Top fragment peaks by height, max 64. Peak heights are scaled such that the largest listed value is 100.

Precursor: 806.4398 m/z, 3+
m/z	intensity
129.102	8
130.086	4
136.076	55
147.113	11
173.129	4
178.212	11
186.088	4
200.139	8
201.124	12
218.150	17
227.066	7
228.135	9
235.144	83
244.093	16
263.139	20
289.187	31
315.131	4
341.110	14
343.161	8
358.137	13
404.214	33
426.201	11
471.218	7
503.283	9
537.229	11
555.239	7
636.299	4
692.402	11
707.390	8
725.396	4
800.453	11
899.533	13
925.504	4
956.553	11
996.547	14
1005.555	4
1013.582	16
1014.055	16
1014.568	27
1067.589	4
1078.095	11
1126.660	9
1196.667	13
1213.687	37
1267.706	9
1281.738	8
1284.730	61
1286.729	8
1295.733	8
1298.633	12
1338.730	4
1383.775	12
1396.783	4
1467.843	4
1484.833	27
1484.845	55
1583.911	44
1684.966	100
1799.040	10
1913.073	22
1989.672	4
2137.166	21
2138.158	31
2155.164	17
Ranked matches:
1. YVQDNLTVTVASLGRPSIVN(deam)AAK, high, 99%
Modified residues: deamidation on N20
Intensity explained: 77%
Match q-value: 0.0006
From protein: T-complex protein 1 subunit alpha (LOC113496858, A0A7E5VV65)
Protein positions: 134-156
Species: Trichoplusia ni
Fragment matches:
129.102	8	y_1-18
130.086	4	y_1-17
136.076	55	immonium Y
147.113	11	y_1
173.129	4	none
178.212	11	none
186.088	4	none
200.139	8	y_2-18
201.124	12	y_2-17
218.150	17	y_2
227.066	7	none
228.135	9	VQ internal
235.144	83	a_2
244.093	16	QD internal
263.139	20	b_2
289.187	31	y_3
315.131	4	none
341.110	14	none
343.161	8	VQD internal
358.137	13	QDN internal
404.214	33	y_4
426.201	11	none
471.218	7	QDNL internal
503.283	9	y_5
537.229	11	none
555.239	7	none
636.299	4	none
692.402	11	y_14(2+)
707.390	8	none
725.396	4	none
800.453	11	y_8
899.533	13	y_18(2+)
925.504	4	none
956.553	11	y_9
996.547	14	y_10-17
1005.555	4	y_20-17(2+)
1013.582	16	y_10
1014.055	16	y_20(2+)
1014.568	27	none
1067.589	4	none
1078.095	11	y_21(2+)
1126.660	9	y_11
1196.667	13	y_12-17
1213.687	37	y_12
1267.706	9	y_13-17
1281.738	8	none
1284.730	61	y_13
1286.729	8	none
1295.733	8	none
1298.633	12	none
1338.730	4	none
1383.775	12	none
1396.783	4	none
1467.843	4	none
1484.833	27	none
1484.845	55	y_15
1583.911	44	y_16
1684.966	100	y_17
1799.040	10	none
1913.073	22	none
1989.672	4	none
2137.166	21	y_21-18
2138.158	31	y_21-17
2155.164	17	y_21

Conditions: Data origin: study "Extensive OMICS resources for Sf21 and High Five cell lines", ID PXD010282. Species listed for the study: Spodoptera frugiperda and Trichoplusia ni. Recorded for this sample: strain: High Five; material: cells; extract: tryptic peptides, high pH reversed-phase prefractionated; method: MaxQuant Andromeda peak list, HCD FTMS. Digestion of the proteins employed trypsin. Note that fragments of known charge are reported as if singly charged.